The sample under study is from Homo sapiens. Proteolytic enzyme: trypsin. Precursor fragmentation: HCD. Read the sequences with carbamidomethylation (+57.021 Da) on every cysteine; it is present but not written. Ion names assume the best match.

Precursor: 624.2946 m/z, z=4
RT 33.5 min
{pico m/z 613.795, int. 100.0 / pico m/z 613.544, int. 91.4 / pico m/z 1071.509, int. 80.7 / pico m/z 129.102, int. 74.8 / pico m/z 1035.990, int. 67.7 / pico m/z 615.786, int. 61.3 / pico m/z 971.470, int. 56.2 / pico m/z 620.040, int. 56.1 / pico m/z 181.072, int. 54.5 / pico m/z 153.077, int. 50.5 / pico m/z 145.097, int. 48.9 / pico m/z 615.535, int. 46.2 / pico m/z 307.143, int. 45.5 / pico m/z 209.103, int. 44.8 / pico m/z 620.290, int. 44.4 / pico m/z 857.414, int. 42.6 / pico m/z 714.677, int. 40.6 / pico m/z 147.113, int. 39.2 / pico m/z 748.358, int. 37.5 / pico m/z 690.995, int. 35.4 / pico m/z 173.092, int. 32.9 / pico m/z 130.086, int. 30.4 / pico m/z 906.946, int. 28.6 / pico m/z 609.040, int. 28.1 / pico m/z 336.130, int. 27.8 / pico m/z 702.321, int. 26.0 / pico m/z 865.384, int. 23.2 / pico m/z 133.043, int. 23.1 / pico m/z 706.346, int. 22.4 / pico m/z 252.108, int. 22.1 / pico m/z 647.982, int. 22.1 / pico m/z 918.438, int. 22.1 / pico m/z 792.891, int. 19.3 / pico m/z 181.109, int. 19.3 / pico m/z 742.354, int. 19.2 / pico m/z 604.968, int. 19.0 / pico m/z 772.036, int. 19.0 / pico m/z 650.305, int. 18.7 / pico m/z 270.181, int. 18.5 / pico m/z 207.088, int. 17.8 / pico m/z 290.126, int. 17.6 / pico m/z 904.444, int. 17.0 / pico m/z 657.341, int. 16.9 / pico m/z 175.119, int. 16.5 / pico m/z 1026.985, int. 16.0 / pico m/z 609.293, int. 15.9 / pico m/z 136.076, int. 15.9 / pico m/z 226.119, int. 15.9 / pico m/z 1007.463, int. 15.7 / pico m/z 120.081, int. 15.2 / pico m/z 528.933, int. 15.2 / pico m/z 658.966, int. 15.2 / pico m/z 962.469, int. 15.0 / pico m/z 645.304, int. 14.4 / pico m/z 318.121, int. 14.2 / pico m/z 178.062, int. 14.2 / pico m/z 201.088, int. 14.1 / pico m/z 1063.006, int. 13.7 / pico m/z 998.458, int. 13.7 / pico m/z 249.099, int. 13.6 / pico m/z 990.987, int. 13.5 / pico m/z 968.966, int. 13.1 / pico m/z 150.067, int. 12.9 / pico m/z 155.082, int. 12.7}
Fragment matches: 1071.509 y18^2; 129.102 y1-18; 1035.990 y17^2; 971.470 y16^2; 620.040 precursor-17^4; 181.072 b1; 153.077 a1; 145.097 internal AT-28; 307.143 y2; 620.290 precursor-17^4 M+1; 857.414 y14^2; 714.677 y18^3; 147.113 y1; 748.358 y19^3; 690.995 y17^3; 173.092 internal AT; 130.086 y1-17; 906.946 y15^2; 133.043 Imm-C(cam); 252.108 b2; 647.982 y16^3; 792.891 y13^2; 604.968 y15^3; 772.036 y20^3; 657.341 y6; 1026.985 y17-18^2; 528.933 y13^3; 962.469 y16-18^2; 201.088 internal AE; 1063.006 y18-17^2; 155.082 internal PG
Call: [Carbamyl]-HATAEEVEEEERDRIPGPVCK, 99%
Modifications: carbamylation on the N-terminus; Organism: Homo sapiens; Precursor neutral mass: 2493.149 Da